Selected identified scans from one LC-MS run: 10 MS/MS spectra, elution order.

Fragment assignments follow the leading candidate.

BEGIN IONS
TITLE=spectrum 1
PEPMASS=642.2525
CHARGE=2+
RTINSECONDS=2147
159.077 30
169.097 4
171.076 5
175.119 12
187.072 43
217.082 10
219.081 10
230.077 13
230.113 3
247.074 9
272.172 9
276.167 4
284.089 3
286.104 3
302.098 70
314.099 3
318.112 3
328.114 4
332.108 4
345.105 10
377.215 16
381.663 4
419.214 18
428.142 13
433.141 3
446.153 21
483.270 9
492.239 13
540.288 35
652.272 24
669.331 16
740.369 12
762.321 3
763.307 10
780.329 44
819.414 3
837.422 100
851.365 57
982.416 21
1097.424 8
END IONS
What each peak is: 175.12: y(1), 276.17: y(2), 377.22: y(3), 492.24: y(4), 652.27: y(5), 780.33: y(6), 851.37: y(7), 982.42: y(8), 1097.42: y(9), 187.07: b(2), 302.10: b(3), 433.14: b(4), 762.32: y(6)-18, 763.31: y(6)-17, 381.66: y(6)-18(2+), 284.09: b(3)-18, 159.08: a(2), 217.08: internal DT, 219.08: internal DM-28, 247.07: internal DM, 318.11: internal ADM
Candidates, best first:
- DADMAQC[Carbamidomethyl]DTTR, very high
Matched intensity: 58% | From protein: Tetratricopeptide repeat protein 38 (SPO2887, Q5LPG1)
Likely also present: GGDDTPAEGPNPR (2+), giving 230.08: b(3), 272.17: y(2), 345.11: b(4), 446.15: b(5), 483.27: y(4), 540.29: y(5), 669.33: y(6), 740.37: y(7), 837.42: y(8)

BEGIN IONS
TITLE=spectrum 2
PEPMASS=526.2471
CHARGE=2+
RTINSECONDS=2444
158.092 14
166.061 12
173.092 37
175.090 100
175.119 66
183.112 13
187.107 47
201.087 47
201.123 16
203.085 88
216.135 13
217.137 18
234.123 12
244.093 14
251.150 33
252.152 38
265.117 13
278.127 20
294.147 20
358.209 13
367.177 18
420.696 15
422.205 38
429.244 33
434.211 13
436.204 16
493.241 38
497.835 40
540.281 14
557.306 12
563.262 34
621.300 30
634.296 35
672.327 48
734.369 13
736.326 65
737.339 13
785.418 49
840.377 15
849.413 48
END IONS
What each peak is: 294.15: y(2), 422.21: y(4), 493.24: y(5), 621.30: y(6), 736.33: y(7), 849.41: y(8), 203.09: b(2), 358.21: y(4)-64, 429.24: y(5)-64, 557.31: y(6)-64, 672.33: y(7)-64, 175.09: a(2)
Candidates, best first:
- AMIDQAGAM[Oxidation]K, very high
Matched intensity: 44% | From protein: Ornithine carbamoyltransferase (argF, Q5LUT9)

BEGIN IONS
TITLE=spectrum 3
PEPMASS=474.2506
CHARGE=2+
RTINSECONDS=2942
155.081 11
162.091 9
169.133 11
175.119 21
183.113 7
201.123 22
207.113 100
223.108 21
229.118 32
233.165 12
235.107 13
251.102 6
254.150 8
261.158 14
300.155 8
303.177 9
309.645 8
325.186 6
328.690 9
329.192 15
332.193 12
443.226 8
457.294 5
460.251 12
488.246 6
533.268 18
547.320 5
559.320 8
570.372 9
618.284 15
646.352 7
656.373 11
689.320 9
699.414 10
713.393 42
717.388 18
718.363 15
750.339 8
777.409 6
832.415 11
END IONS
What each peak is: 261.16: y(2), 332.19: y(3), 460.25: y(4), 559.32: y(5), 656.37: y(6), 328.69: y(6)(2+), 713.39: y(7), 235.11: b(2), 488.25: b(5), 443.23: y(4)-17, 207.11: a(2), 155.08: internal GP, 254.15: internal GPV, 325.19: internal PVQ
Candidates, best first:
- SFGPVQANK, very high
Matched intensity: 45% | From protein: Sugar ABC transporter, ATP-binding protein (SPO0378, Q5LXG3)
Likely also present: LDALTEQR (2+), giving 175.12: y(1), 229.12: b(2), 300.16: b(3), 303.18: y(2), 533.27: y(4), 646.35: y(5), 717.39: y(6), 832.42: y(7)

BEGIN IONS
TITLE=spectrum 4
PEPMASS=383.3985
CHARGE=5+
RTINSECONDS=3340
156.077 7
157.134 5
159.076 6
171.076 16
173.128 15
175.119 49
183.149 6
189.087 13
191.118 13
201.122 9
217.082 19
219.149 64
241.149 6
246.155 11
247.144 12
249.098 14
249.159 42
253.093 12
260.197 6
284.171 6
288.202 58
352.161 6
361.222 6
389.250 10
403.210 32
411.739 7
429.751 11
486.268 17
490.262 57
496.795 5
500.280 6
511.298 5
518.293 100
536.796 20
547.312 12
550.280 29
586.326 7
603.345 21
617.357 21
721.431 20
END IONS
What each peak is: 284.17: y(2), 511.30: y(4), 721.43: y(6), 361.22: y(6)(2+), 241.15: y(6)(3+), 429.75: y(7)(2+), 536.80: y(9)(2+), 586.33: y(10)(2+)
Candidates, best first:
- M[Oxidation]NEHLTVVDHPLVQHK, high
Matched intensity: 10% | From protein: Uracil phosphoribosyltransferase (upp, Q5LPC2)

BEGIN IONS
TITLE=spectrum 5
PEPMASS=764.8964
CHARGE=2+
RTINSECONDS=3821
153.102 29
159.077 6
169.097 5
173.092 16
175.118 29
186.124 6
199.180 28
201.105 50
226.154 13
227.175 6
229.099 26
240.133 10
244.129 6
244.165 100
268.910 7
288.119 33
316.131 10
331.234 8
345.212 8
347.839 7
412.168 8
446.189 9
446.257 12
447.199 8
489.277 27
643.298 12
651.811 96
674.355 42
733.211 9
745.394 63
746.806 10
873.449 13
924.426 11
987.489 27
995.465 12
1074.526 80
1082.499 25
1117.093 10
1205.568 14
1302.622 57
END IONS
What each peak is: 175.12: y(1), 489.28: y(4), 674.36: y(6), 745.39: y(7), 873.45: y(8), 987.49: y(9), 1074.53: y(10), 1205.57: y(11), 1302.62: y(12), 651.81: y(12)(2+), 227.18: b(2), 643.30: y(12)-17(2+), 199.18: a(2), 201.11: internal PM-28, 229.10: internal PM, 316.13: internal PMS
Candidates, best first:
- IIPMSNQAGQSNLR, very high
Matched intensity: 61% | From protein: Citramalate synthase (SPO2130, Q5LRJ7)

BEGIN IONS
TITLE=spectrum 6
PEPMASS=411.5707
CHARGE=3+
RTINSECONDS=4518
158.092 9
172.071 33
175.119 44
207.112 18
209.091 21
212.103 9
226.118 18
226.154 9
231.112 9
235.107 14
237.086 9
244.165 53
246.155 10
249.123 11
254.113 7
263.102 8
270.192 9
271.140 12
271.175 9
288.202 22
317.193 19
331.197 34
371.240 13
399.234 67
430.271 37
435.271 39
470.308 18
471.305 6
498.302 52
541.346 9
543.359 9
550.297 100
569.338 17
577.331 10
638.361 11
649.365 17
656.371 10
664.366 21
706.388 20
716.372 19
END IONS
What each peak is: 244.17: y(2), 331.20: y(3), 577.33: y(5), 664.37: y(6), 270.19: b(2), 399.23: b(3), 498.30: b(4), 569.34: b(5), 656.37: b(6), 226.15: y(2)-18, 638.36: b(6)-18, 371.24: a(3), 470.31: a(4), 541.35: a(5)
Candidates, best first:
- RIEVASFVSPK, very high
Matched intensity: 39% | From protein: hydroxymethylglutaryl-CoA lyase (mvaB, Q5LPR1)
Likely also present: NGVDFLR (2+), giving 172.07: b(2), 175.12: y(1), 271.14: b(3), 288.20: y(2), 435.27: y(3), 550.30: y(4), 649.37: y(5), 706.39: y(6)

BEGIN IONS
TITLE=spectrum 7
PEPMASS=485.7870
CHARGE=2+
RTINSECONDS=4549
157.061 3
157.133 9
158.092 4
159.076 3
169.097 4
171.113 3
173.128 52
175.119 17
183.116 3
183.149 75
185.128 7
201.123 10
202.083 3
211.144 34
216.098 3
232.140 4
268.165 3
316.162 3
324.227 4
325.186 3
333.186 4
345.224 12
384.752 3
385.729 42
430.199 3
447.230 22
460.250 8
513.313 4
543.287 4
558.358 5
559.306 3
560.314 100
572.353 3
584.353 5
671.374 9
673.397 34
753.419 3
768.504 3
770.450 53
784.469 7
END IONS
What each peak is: 175.12: y(1), 232.14: y(2), 333.19: y(3), 447.23: y(4), 560.31: y(5), 673.40: y(6), 770.45: y(7), 385.73: y(7)(2+), 201.12: b(2), 158.09: y(1)-17, 316.16: y(3)-17, 543.29: y(5)-17, 753.42: y(7)-17, 173.13: a(2), 159.08: internal TG, 183.15: internal IP-28, 211.14: internal IP, 216.10: internal NT, 324.23: internal IPI
Candidates, best first:
- SIPILNTGR, very high
Matched intensity: 82% | From protein: Acetyltransferase, GNAT family (SPO2273, Q5LR58)

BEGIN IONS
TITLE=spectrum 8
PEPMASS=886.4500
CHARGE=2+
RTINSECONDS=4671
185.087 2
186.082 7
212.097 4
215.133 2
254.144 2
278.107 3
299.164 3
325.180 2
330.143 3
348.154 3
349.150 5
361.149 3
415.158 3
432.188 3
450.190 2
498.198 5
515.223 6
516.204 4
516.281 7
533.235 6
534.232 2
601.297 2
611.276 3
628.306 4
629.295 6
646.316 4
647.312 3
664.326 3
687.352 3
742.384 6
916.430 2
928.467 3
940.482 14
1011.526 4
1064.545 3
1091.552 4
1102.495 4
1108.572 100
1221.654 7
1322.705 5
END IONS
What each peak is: 516.28: y(5), 742.38: y(7), 940.48: y(9), 1011.53: y(10), 1108.57: y(11), 1221.65: y(12), 1322.71: y(13), 349.15: b(3), 664.33: b(6), 628.31: y(6)-17, 1091.55: y(11)-17, 432.19: b(4)-18, 533.24: b(5)-18, 646.32: b(6)-18
Candidates, best first:
- ANYTTLPAPTPEGGLNR, very high
Matched intensity: 67% | From protein: RNA polymerase sigma factor RpoH (rpoH-2, Q5LTK5)

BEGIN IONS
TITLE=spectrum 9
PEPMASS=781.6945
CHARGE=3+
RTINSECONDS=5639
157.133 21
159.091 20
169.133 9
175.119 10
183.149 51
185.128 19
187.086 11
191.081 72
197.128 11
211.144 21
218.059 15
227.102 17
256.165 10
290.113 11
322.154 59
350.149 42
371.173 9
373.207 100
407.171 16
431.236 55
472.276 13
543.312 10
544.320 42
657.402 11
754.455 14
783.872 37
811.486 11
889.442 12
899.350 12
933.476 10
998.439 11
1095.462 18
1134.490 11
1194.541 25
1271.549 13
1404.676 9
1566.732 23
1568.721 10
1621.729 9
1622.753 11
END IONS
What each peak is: 373.21: y(3), 472.28: y(4), 1134.49: y(10), 1271.55: y(11), 1566.73: y(14), 783.87: y(14)(2+), 350.15: b(2), 407.17: b(3), 322.15: a(2), 371.17: internal C[Carbamidomethyl]PI, 159.09: imm(W)
Candidates, best first:
- YWGC[Carbamidomethyl]PIPVVHC[Carbamidomethyl]DAC[Carbamidomethyl]GVVPEK, high
Matched intensity: 39% | From protein: Leucine--tRNA ligase (leuS, Q5LMY0)
Likely also present: ALAAGDTEHGC[Carbamidomethyl]TVHEVTSELDDGPILGQAR (4+), giving 175.12: y(1), 185.13: b(2), 256.17: b(3), 431.24: y(4), 544.32: y(5), 657.40: y(6), 754.46: y(7)

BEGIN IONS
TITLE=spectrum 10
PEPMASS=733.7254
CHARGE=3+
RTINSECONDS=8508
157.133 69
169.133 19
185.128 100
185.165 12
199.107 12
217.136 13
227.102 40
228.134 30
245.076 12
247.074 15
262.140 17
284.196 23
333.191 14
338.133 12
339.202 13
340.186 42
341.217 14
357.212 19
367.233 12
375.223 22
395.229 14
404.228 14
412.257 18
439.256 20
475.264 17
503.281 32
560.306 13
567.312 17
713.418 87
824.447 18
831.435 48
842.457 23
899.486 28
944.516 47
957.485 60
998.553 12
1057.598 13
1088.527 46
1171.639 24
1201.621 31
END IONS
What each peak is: 262.14: y(2), 375.22: y(3), 503.28: y(5), 713.42: y(7), 357.21: y(7)(2+), 842.46: y(8), 957.49: y(9), 1088.53: y(10), 1201.62: y(11), 185.13: b(2), 284.20: b(3), 560.31: b(5), 899.49: b(8), 998.55: b(9), 824.45: y(8)-18, 157.13: a(2), 199.11: internal EP-28, 227.10: internal EP, 245.08: internal DE, 247.07: internal MD, 339.20: internal PLGA, 340.19: internal PEL, 439.26: internal PELV, 567.31: internal PLGALD
Candidates, best first:
- ALVFEPELVLMDEPLGALDK, very high
Matched intensity: 71% | From protein: Spermidine/putrescine import ATP-binding protein PotA (potA, Q5LMU0)

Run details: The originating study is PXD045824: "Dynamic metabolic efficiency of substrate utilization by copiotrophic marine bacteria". Species listed for the study: Alteromonas macleodii and Ruegeria pomeroyi DSS-3. Sample details: strain: DSS-3; material: cells; medium: acetate. Protein cleavage by trypsin. The spectra were recorded on Orbitrap Fusion.